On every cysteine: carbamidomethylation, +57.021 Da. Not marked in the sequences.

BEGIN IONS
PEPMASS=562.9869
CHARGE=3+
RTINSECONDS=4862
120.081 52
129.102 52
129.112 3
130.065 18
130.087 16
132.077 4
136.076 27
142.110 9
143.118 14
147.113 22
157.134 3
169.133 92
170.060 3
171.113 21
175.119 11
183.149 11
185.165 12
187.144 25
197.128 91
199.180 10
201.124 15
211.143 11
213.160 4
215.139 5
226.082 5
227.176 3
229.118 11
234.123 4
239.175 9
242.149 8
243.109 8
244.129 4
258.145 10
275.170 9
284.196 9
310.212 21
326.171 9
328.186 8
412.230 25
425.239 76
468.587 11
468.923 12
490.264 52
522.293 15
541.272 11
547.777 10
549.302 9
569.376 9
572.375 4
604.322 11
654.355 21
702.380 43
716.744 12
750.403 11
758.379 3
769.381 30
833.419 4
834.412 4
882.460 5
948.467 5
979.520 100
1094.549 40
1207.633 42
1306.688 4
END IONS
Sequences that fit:
#1 LGIPVLDPLDLEHQK (prob. 0.99)
PTMs: none
Monoisotopic mass: 1685.9352 Da
Explained intensity: 79%
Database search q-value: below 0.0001
From protein: Uncharacterized protein (A0A7M7IS55)
Protein's organism: Nasonia vitripennis
Observed mass: 1685.939 Da
Order not fixed by the main ion series: L1-G2
Interpreted peaks: 979.52 y_8, 169.13 internal PV-CO, 197.13 internal PV, 425.24 internal PVLD, 129.10 y_1-H2O, 490.26 y_8^2, 702.38 y_12^2, 1207.63 y_10, 1094.55 y_9, 769.38 y_6, 412.23 y_3, 147.11 y_1, 654.36 y_5, 310.21 internal IPV, 171.11 b_2, 130.09 y_1-NH3, 522.29 internal PVLDP, 201.12 internal LD-CO, 143.12 a_2, 468.92 y_12^3+i, 185.17 internal VL-CO, 468.59 y_12^3, 541.27 y_4, 750.40 y_13-NH3^2, 211.14 internal IP, 604.32 y_10^2, 229.12 internal LD, 183.15 internal IP-CO, 547.78 y_9^2, 258.15 y_2-NH3, 326.17 internal LDP, 275.17 y_2, 284.20 b_3, 328.19 internal VLD, 882.46 y_7, 213.16 internal VL, 1306.69 y_11

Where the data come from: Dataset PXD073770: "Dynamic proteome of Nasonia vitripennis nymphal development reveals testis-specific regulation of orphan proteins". Biological source: Nasonia vitripennis. The digesting enzyme was trypsin. Measurements were performed with Q Exactive HF as the instrument.